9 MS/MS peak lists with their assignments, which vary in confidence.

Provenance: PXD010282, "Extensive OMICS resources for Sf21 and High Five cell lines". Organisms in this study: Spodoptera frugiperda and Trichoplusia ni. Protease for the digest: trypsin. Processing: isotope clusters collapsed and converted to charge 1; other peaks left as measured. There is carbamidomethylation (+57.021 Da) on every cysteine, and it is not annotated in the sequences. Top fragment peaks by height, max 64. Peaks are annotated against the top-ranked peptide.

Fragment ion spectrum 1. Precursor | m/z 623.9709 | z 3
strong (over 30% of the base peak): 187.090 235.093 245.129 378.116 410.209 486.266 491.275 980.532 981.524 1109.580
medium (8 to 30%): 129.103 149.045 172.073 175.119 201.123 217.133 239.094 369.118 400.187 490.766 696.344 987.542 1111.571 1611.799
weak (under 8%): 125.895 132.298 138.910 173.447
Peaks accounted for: 175.119 = y1 +R, 486.266 = y4 +PVD, 980.532 = y8, 490.766 = y8 2+, 1109.580 = y9 +E, 378.116 = b3 +MMD, 235.093 = a2, 172.073 = int(NG), 217.133 = int(PF-CO), 245.129 = int(PF)
Call: MMDLNGVEPFLHPVDR
Confidence: 0.90
Modified residues: none | Formula: C82H128N22O24S2 | Precursor error: -0.2 ppm | Explained intensity: 53% | Species: Trichoplusia ni

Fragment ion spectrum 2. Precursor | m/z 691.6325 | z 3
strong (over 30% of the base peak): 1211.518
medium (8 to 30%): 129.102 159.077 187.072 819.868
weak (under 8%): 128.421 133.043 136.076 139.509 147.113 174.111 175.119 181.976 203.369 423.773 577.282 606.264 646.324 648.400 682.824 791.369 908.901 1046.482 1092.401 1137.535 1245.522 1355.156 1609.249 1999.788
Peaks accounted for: 175.119 = y1 +R, 577.282 = y4 +CEI, 791.369 = y6 +DV, 1211.518 = y9 +PYC, 606.264 = y9 2+, 187.072 = b2 +DA, 819.868 = y13-NH3 2+, 159.077 = a2, 133.043 = imm C(cam), 136.076 = imm Y
Call: DAACQTSKPYCDVCEIR
Confidence: 0.90
Modified residues: only the fixed ones | Formula: C83H133N25O31S3 | Precursor error: -0.2 ppm | Explained intensity: 66% | Species: Trichoplusia ni

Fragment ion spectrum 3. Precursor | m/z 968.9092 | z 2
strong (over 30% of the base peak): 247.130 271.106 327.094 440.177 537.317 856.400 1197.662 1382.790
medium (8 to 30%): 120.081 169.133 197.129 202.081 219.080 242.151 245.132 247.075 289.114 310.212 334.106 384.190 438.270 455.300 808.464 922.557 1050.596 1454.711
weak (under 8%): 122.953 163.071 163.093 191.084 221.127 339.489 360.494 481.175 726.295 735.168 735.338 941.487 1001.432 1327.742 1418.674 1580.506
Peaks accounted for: 247.130 = y2 +DL, 202.081 = b2 +SN, 289.114 = b3 +S, 271.106 = b3-H2O, 384.190 = b4-H2O, 120.081 = imm F
Call: SNSISFDESQETFSMDL
Confidence: 0.60

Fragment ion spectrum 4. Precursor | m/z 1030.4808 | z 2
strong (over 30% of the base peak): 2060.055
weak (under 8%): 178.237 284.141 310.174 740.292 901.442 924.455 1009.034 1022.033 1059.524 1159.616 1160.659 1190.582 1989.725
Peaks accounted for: 1059.524 = y10, 1190.582 = y11 +M, 740.292 = b6-NH3
Call: QSYSQYIMPYGDLNPGAR
Confidence: 0.60

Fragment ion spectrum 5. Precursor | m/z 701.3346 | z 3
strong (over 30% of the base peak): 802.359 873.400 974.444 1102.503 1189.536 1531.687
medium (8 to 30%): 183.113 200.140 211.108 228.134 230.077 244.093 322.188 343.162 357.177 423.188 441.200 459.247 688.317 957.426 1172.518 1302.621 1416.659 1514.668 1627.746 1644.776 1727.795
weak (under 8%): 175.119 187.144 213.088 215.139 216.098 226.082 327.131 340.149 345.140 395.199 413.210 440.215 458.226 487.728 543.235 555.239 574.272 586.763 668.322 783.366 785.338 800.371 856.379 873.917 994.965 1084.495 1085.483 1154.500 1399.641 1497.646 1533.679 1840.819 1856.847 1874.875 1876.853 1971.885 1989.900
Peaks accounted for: 175.119 = y1 +R, 322.188 = y2 +F, 459.247 = y3 +H, 574.272 = y4 +D, 688.317 = y5 +N, 802.359 = y6 +N, 873.400 = y7 +A, 974.444 = y8 +T, 487.728 = y8 2+, 1102.503 = y9 +Q, 1189.536 = y10 +S, 1302.621 = y11 +L, 1416.659 = y12 +N, 1531.687 = y13 +D, 1644.776 = y14 +I, 1874.875 = y16 +ET, 994.965 = y17 2+ +N, 228.134 = b2 +LN, 357.177 = b3 +E, 458.226 = b4 +T, 785.338 = y6-NH3, 957.426 = y8-NH3, 1084.495 = y9-H2O, 1085.483 = y9-NH3, 1172.518 = y10-NH3, 586.763 = y10-NH3 2+, 1399.641 = y12-NH3, 1514.668 = y13-NH3, 1627.746 = y14-NH3, 1856.847 = y16-H2O, 1971.885 = y17-NH3, 211.108 = b2-NH3, 340.149 = b3-NH3, 440.215 = b4-H2O, 441.200 = b4-NH3, 668.322 = b6-H2O, 200.140 = a2, 187.144 = int(TI-CO), 215.139 = int(TI), 216.098 = int(SQ), 226.082 = int(NE-H2O), 230.077 = int(DN), 244.093 = int(NE), 327.131 = int(NET-H2O), 343.162 = int(IDN), 345.140 = int(NET)
Call: LNETIDNLSQTANNDHFR
Confidence: 0.99
Modified residues: none | Formula: C87H136N28O33 | Precursor error: -0.2 ppm | Explained intensity: 88% | Species: Trichoplusia ni

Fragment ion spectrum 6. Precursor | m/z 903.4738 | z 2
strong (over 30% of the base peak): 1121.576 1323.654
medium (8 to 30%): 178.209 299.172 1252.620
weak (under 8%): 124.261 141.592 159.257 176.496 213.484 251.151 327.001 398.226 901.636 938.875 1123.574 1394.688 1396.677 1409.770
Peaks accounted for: 1121.576 = y9, 1252.620 = y10 +M, 1323.654 = y11 +A, 1394.688 = y12 +A, 299.172 = b3 +LGQ, 1123.574 = b11-NH3
Call: LGQLAAMPMLNYTVQR
Confidence: 0.90
Modified residues: none | Formula: C79H132N22O22S2 | Precursor error: +0.1 ppm | Explained intensity: 77%

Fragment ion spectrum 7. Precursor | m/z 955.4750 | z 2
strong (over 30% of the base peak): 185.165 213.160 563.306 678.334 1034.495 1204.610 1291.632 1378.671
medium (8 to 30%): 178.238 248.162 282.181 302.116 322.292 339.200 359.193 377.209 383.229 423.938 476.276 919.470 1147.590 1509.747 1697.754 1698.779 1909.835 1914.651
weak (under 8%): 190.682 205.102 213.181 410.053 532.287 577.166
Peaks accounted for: 248.162 = y2 +TK, 377.209 = y3 +E, 476.276 = y4 +V, 563.306 = y5 +S, 678.334 = y6 +D, 919.470 = y8 +QI, 1034.495 = y9 +D, 1147.590 = y10 +I, 1204.610 = y11 +G, 1291.632 = y12 +S, 1378.671 = y13 +S, 213.160 = b2 +IV, 532.287 = b5 +STM, 359.193 = y3-H2O, 282.181 = b3-H2O, 383.229 = b4-H2O, 185.165 = a2
Call: IVSTMSSGIDQIDSVETK
Confidence: 0.99
Modified residues: none | Formula: C79H136N20O32S | Precursor error: +0.2 ppm | Explained intensity: 77% | Species: Trichoplusia ni

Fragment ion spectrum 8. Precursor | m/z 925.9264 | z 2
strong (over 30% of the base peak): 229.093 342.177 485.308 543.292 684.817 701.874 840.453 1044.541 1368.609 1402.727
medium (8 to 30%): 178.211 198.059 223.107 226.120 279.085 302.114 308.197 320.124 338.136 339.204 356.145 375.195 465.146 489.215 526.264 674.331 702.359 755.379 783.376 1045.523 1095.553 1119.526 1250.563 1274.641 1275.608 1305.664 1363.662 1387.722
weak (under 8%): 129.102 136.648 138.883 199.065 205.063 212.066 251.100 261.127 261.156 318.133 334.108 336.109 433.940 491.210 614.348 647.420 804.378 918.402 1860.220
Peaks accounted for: 261.156 = y2 +NK, 375.195 = y3 +N, 543.292 = y5 +PA, 674.331 = y6 +M, 229.093 = b2 +NN, 342.177 = b3 +L, 489.215 = b4 +M[Oxidation], 129.102 = y1-H2O, 526.264 = y5-NH3, 212.066 = b2-NH3
Call: NNLM[Oxidation]LMDTVEMPANNK
Confidence: 0.75
Also possible: NNLMLM[Oxidation]DTVEMPANNK (confidence 0.15)
Species: Trichoplusia ni

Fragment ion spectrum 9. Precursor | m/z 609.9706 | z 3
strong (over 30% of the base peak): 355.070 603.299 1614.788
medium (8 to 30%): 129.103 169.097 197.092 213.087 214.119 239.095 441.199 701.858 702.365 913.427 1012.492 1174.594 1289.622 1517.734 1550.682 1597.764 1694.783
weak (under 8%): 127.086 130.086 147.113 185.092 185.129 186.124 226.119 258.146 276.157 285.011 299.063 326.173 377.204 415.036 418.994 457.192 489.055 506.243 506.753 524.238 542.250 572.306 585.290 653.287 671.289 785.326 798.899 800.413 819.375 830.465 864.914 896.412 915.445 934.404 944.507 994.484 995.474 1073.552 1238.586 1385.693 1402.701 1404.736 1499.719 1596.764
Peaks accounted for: 147.113 = y1 +K, 276.157 = y2 +E, 377.204 = y3 +T, 506.243 = y4 +E, 603.299 = y5 +P, 702.365 = y6 +V, 830.465 = y7 +K, 944.507 = y8 +N, 1073.552 = y9 +E, 1174.594 = y10 +T, 1289.622 = y11 +D, 1402.701 = y12 +L, 701.858 = y12 2+, 1517.734 = y13 +D, 1614.788 = y14 +P, 864.914 = y15 2+ +N, 214.119 = b2 +VN, 129.103 = y1-H2O, 130.086 = y1-NH3, 258.146 = y2-H2O, 585.290 = y5-H2O, 1385.693 = y12-NH3, 1499.719 = y13-H2O, 1596.764 = y14-H2O, 1597.764 = y14-NH3, 798.899 = y14-H2O 2+, 197.092 = b2-NH3, 186.124 = a2, 185.092 = int(PD-CO), 213.087 = int(PD), 326.173 = int(PDL), 441.199 = int(PDLD), 457.192 = int(PETE), 542.250 = int(PDLDT), 671.289 = int(PDLDTE)
Call: VNPDLDTENKVPETEK
Confidence: 0.99
Modified residues: none | Formula: C77H126N20O31 | Precursor error: +0.1 ppm | Explained intensity: 66% | Species: Trichoplusia ni